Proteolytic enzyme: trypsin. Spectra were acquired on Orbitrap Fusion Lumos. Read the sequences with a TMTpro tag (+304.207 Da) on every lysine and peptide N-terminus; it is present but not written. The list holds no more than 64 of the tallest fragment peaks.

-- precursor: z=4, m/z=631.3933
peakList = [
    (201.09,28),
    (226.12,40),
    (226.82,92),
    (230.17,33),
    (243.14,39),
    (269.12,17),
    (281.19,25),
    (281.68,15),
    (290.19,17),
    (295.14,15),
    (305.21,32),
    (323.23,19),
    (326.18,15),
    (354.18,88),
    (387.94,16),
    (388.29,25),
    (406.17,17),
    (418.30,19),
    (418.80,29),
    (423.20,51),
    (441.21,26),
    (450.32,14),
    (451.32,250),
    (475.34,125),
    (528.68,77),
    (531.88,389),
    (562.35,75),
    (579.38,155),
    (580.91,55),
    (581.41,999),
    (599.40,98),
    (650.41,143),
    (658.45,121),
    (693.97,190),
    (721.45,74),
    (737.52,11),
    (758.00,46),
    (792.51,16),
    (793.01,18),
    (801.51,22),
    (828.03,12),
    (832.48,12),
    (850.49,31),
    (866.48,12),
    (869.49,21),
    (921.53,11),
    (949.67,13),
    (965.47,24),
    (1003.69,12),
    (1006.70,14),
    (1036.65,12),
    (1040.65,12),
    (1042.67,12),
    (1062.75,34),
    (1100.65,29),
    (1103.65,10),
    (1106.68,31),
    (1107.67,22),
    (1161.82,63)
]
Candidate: KVILVPGAQSAEAAQK (0.99)
Intensity explained: 79% | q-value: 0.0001 | Neutral mass: 2521.544 Da | Residues the ladder does not order: P6-G7
Ions assigned:
451.32: y1
579.38: y2
290.19: y2 2+
650.41: y3
721.45: y4
850.49: y5
921.53: y6
737.52: b1
418.80: b2 2+
949.67: b3
475.34: b3 2+
1062.75: b4
531.88: b4 2+
1161.82: b5
581.41: b5 2+
658.45: b7 2+
693.97: b8 2+
758.00: b9 2+
801.51: b10 2+
562.35: y2-NH3
281.68: y2-NH3 2+
832.48: y5-H2O
792.51: b10-H2O 2+
828.03: b11-H2O 2+
201.09: AE internal
226.12: PGA internal
354.18: PGAQ internal
441.21: PGAQS internal
305.21: cleaved tag
793.01: b10-H2O 2+ M+1